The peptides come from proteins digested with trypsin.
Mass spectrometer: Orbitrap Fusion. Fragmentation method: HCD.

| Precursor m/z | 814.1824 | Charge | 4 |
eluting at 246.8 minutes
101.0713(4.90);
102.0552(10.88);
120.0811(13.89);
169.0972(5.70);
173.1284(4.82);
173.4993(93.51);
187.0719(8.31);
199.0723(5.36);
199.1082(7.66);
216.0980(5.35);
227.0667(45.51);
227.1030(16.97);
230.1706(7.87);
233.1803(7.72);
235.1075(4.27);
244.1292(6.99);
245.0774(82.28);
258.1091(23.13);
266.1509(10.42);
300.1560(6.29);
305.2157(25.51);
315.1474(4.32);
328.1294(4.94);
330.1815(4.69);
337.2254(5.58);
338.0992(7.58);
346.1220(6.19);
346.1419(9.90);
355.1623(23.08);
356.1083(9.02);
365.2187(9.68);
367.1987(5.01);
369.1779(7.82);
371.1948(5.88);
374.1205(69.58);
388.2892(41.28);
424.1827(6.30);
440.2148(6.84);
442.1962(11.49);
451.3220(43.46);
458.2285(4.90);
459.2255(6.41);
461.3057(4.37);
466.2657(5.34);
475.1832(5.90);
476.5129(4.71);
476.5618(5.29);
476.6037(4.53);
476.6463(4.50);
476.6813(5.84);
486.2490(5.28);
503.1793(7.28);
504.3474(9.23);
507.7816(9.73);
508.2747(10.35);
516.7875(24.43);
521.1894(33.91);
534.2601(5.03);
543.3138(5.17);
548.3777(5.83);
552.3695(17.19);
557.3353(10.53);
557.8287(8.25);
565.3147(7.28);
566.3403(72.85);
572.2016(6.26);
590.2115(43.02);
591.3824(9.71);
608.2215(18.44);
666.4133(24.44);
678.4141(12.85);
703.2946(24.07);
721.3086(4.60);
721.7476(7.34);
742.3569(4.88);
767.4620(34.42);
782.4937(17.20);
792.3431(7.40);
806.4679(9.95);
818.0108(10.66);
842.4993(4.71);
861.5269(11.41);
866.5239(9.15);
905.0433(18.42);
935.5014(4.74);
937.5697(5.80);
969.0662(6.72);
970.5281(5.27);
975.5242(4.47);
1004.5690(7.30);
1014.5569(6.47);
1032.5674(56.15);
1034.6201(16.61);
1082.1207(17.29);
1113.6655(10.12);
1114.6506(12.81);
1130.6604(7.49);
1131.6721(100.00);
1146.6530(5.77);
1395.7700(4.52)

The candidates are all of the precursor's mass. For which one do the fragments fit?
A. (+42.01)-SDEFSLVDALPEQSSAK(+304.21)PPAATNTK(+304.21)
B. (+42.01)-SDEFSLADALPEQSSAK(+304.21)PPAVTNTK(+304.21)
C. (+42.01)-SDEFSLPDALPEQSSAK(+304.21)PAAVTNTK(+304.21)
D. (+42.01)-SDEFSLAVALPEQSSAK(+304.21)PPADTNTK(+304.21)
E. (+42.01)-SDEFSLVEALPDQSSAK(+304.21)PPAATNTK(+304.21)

Pick B, (+42.01)-SDEFSLADALPEQSSAK(+304.21)PPAVTNTK(+304.21).

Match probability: 0.99
Labelled peaks:
y8+: 1131.6721
b2+: 245.0774
y8++: 566.3403
b3+: 374.1205
b2-H2O+: 227.0667
y1+: 451.3220
b5-H2O+: 590.2115
y4+: 767.4620
b4+: 521.1894
cleaved tag: 305.2157
y3+: 666.4133
b6-H2O+: 703.2946
int. EQ: 258.1091
int. PEQ: 355.1623
b5+: 608.2215
y12++: 905.0433
y15++: 1082.1207
y9++: 782.4937
y2+: 552.3695
int. PE: 227.1030
y7+: 1034.6201
immonium F: 120.0811
int. SSAK(+304.21): 678.4141
y8-NH3+: 1114.6506
int. PEQS: 442.1962
y11++: 861.5269
a1+: 102.0552
y10++: 818.0108
y8-H2O++: 557.3353
int. PPA: 266.1509
y8-H2O+: 1113.6655
int. SAK(+304.21): 591.3824
int. PPAV: 365.2187
int. AK(+304.21): 504.3474
y5+: 866.5239
b3-H2O+: 356.1083
int. AD: 187.0719
y8-NH3++: 557.8287
int. PE-CO: 199.1082
b7+: 792.3431
y15+++: 721.7476
b4-H2O+: 503.1793
y13++: 969.0662
int. LAD: 300.1560
a3+: 346.1220
int. LADA: 371.1948
y6+: 937.5697
int. PA: 169.0972
int. QS: 216.0980
int. PPAVT: 466.2657
immonium Q: 101.0713
b6+: 721.3086
int. FS: 235.1075